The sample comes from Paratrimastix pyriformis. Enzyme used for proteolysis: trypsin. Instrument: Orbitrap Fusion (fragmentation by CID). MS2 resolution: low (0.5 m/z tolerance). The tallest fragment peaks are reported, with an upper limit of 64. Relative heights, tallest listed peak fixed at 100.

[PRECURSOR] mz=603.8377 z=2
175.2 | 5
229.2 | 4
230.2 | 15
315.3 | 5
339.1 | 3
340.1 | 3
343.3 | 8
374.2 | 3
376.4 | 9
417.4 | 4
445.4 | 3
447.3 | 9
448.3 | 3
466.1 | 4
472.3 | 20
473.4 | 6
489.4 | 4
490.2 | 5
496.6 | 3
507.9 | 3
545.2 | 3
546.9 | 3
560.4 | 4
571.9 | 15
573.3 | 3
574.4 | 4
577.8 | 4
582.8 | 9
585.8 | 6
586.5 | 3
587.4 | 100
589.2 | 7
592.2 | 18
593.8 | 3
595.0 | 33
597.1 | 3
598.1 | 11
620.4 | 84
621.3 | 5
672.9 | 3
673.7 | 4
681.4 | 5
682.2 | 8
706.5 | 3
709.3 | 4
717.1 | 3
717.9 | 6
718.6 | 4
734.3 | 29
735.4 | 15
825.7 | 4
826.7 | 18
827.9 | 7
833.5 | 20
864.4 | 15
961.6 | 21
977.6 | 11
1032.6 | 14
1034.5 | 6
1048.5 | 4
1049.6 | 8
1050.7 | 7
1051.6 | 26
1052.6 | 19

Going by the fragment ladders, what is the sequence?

Precursor (2+) at m/z 603.8377: neutral mass 1205.661 Da.

y ladder as read from the C-terminus, with water plus a proton (19.018) as the base:
y1 175.2: +156.2 = R
y3 374.2: +199.0 = a gap that fits A + Q (order open)
y5 620.4: +246.2 = a gap that fits D + M, or F + V, or M(+15.99) + V (order open)
y6 735.4: +115.0 = D
y7 864.4: +129.0 = E
Last y ion to whole peptide (MH+): 342.3 = L/I with the terminal +229.16

b ladder as read from the N-terminus, with a proton (1.007) as the base:
b1 343.3: +342.3 = L/I with the terminal +229.16
b2 472.3: +129.0 = E
b3 587.4: +115.1 = D
b4 734.3: +146.9 = F
b5 833.5: +99.2 = V
b6 961.6: +128.1 = Q
b7 1032.6: +71.0 = A
From: last b ion; to: whole peptide (MH+ - H2O); difference: 156.1 = R

The peptide that matches is [TMT6plex]-LEDFVQAR, with a calculated mass of 1205.661 Da. Note that the steps do not separate L from I.

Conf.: 99%
Fragment assignments: 587.4 [b3]; 620.4 [y5]; 595.0 [prec-H2O++]; 734.3 [b4]; 961.6 [b6]; 833.5 [b5]; 472.3 [b2]; 735.4 [y6]; 864.4 [y7]; 1032.6 [b7]; 343.3 [b1]; 621.3 [y5 iso1]; 175.2 [y1]; 315.3 [a1]; 229.2 [y2-NH3]; 706.5 [a4]; 374.2 [y3]